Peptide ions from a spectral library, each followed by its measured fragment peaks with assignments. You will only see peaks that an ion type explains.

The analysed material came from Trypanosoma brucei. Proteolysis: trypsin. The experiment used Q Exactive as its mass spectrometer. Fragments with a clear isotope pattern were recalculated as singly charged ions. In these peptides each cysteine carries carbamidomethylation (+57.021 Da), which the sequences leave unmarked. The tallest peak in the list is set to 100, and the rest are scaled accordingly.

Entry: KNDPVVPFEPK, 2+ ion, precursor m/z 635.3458
101.11 <9> = a(1), 102.06 <12> = Imm-E, 120.08 <18> = Imm-F, 129.10 <100> = y(1)-H2O, 130.09 <20> = y(1)-NH3,
147.11 <42> = y(1), 226.15 <17> = y(2)-H2O, 244.17 <85> = y(2), 341.14 <8> = b(3)-NH3, 355.19 <9> = y(3)-H2O,
358.17 <24> = b(3), 374.17 <14> = int. PFE, 617.33 <57> = y(5), 653.36 <14> = b(6), 912.53 <35> = y(8),
1009.49 <11> = b(9)-NH3, 1026.54 <9> = b(9), 1027.55 <10> = y(9), 1141.58 <12> = y(10)
Probability correct: 99%